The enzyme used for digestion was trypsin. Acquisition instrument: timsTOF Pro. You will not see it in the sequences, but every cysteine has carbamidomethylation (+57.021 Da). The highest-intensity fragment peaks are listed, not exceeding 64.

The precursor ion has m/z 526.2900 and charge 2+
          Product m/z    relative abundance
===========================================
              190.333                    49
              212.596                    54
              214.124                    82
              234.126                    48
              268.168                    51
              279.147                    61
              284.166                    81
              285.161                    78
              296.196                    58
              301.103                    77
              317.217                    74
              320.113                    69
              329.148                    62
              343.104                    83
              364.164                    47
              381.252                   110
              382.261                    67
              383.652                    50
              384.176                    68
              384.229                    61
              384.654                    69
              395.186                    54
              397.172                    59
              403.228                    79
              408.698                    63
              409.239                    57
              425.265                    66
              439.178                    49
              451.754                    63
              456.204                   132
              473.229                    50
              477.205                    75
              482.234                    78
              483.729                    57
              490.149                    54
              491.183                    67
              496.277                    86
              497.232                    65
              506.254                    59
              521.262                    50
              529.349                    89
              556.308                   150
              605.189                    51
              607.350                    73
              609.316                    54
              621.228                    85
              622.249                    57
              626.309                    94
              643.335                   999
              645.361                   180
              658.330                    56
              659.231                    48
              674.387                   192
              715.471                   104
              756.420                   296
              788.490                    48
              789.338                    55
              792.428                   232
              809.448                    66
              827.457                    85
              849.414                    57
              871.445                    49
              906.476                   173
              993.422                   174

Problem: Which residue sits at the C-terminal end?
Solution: Arginine, i.e. R.

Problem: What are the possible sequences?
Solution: [Gln->pyro-Glu]-QLAISMLHR (prob. 0.99)

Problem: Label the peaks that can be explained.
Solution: 268.17 = a3, 425.27 = y3, 496.28 = b5, 556.31 = y4, 626.31 = y5-NH3, 643.34 = y5, 756.42 = y6, 809.45 = y7-H2O, 827.46 = y7

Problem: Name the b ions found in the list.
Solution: b5.

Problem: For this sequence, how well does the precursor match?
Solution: That is an error of +1.0 ppm, since the calculated m/z is 526.2895.